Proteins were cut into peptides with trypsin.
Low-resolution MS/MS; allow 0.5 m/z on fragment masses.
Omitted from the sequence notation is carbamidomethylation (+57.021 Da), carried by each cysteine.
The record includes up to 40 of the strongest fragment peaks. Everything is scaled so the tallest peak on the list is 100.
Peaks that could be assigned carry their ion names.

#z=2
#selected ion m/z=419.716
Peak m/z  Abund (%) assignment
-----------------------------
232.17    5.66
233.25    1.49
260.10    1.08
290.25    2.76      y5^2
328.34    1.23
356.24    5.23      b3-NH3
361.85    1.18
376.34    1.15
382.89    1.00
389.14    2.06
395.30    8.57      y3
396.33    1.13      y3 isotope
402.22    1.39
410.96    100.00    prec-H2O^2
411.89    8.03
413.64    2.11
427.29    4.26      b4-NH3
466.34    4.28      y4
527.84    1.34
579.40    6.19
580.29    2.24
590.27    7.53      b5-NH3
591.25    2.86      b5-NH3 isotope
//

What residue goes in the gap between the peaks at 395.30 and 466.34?
It works out to 71.04, which fits alanine (A) (residue mass 71.04).

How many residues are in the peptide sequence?
Residue count: 7.

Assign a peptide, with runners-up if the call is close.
{"QMLAYGR": 0.99}

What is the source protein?
Mitochondrial-processing peptidase subunit beta (A0A8W8LKQ2), residues 414 to 420 (not unique: other genes encoding it, 10).

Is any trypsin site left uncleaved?
There are none.